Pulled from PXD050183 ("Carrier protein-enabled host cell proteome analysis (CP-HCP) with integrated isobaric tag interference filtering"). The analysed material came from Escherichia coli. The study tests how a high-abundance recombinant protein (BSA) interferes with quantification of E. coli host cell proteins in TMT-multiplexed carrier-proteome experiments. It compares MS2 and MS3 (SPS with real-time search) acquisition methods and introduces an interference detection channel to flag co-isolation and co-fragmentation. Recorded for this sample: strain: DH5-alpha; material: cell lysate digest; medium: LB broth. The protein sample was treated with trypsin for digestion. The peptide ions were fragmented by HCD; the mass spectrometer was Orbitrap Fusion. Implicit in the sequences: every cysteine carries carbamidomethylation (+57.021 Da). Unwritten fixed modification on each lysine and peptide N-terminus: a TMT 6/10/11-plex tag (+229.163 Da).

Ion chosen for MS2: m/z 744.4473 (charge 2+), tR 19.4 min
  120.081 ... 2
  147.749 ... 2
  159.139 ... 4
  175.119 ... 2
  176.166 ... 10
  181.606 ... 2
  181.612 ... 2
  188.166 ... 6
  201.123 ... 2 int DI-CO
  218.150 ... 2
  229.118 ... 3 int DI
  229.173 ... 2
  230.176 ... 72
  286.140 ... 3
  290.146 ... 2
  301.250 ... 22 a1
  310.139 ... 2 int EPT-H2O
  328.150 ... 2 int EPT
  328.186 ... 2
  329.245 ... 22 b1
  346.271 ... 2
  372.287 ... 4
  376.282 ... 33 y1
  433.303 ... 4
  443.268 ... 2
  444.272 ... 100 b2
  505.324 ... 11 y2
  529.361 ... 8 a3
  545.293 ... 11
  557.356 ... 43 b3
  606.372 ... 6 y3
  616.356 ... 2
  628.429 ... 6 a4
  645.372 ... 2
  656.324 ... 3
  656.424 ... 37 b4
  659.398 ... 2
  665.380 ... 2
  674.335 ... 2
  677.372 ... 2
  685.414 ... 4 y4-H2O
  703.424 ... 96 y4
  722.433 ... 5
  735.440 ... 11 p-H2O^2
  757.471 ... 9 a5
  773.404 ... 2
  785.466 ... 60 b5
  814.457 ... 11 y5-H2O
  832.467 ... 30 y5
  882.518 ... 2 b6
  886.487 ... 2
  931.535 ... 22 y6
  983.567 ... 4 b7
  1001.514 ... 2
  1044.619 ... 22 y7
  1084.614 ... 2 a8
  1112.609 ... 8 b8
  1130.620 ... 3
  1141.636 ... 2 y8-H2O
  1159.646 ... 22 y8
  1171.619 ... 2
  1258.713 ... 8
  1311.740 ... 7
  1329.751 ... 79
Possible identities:
* VDIVEPTEK [0.99]
Elemental formula: C61[13C]8H116N12[15N]2O21 | Monoisotopic mass: 1486.8649 Da | Mass error: +10.2 ppm | Share of listed intensity explained: 70% | From protein: Small ribosomal subunit protein uS10 (rpsJ, P0A7R7) | Residues: 74-82 | Taxon: Escherichia coli